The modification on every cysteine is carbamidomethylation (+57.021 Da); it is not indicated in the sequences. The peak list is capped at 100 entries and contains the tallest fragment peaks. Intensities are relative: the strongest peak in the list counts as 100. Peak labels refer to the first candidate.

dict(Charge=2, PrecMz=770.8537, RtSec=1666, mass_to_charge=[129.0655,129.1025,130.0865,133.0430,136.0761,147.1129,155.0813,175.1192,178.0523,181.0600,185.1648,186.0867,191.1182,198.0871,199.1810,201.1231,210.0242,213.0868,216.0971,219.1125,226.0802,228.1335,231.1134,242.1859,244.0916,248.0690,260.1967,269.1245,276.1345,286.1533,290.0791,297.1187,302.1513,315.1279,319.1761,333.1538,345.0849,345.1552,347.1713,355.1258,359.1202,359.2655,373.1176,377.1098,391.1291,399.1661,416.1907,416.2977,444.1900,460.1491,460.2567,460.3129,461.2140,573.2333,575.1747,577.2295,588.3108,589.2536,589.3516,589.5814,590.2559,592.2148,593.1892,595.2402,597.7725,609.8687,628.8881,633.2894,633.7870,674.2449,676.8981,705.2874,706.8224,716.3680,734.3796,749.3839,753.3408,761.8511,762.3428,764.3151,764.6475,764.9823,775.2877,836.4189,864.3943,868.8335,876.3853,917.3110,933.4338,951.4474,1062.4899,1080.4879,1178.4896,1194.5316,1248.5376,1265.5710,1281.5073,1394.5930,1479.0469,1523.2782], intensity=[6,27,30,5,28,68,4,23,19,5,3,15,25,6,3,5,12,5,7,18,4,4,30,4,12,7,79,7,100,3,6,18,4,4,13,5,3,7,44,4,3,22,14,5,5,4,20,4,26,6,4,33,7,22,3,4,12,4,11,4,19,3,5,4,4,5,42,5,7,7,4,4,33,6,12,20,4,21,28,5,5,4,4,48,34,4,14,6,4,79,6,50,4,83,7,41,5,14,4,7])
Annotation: y1 = 147.1129, y2 = 260.1967, y3 = 359.2655, y4 = 460.3129, y5 = 589.3516, y6 = 749.3839, y7 = 836.4189, y8 = 951.4474, y9 = 1080.4879, y10 = 1194.5316, y10++ = 597.7725, y11 = 1265.5710, y11++ = 633.2894, y12++ = 706.8224, b2 = 129.0655, b3 = 276.1345, b4 = 347.1713, b5 = 461.2140, b6 = 590.2559, b7 = 705.2874, b12 = 1281.5073, b13 = 1394.5930, y1-H2O = 129.1025, y1-NH3 = 130.0865, y2-H2O = 242.1859, y8-H2O = 933.4338, y10-NH3++ = 589.2536, y11-NH3 = 1248.5376, b5-NH3 = 444.1900, b6-NH3 = 573.2333, b8-NH3 = 775.2877, a4 = 319.1761, parent-H2O++ = 761.8511, parent-NH3++ = 762.3428, int(AN) = 186.0867, int(AF-CO) = 191.1182, int(TV) = 201.1231, int(NE-CO) = 216.0971, int(AF) = 219.1125, int(NE-H2O) = 226.0802, int(NE) = 244.0916, int(SC) = 248.0690, int(CE) = 290.0791, int(ANE-H2O) = 297.1187, int(ANE) = 315.1279, int(FAN) = 333.1538, int(NED) = 359.1202, int(CET-H2O) = 373.1176, int(SCE) = 377.1098, int(CET) = 391.1291, C(cam) immonium = 133.0430, y11++ iso1 = 633.7870
Proposed sequence: GAFANEDSCETVIK
Probability: 0.99
Modifications: only the fixed ones
Elemental formula: C64H101N17O25S
Mass error: +3.5 ppm
Intensity explained: 73%
Bond coverage: 12 of 13
Protein match: Small glutamine-rich tetratricopeptide repeat-containing protein (sgt, Q54VG4)
Residues: 114-127
Taxon: Dictyostelium discoideum

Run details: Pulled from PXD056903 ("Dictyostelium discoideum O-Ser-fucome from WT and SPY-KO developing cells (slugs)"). Species sampled: Dictyostelium discoideum. O-fucosylated proteins of Dictyostelium discoideum slugs were captured by immunoprecipitation with anti-O-Ser-fucose antibodies. Wild-type AX3 was compared with a spy knockout lacking the O-fucosyltransferase, using three biological replicates with three technical replicates each. The sample: strain: AX3; genotype: wild type; treatment: immunoprecipitation with anti-O-Ser-fucose antibody; extract: anti-FOS immunoprecipitate. The proteins were cleaved with trypsin. Instrument used: Q Exactive Plus. Fragmentation used: HCD.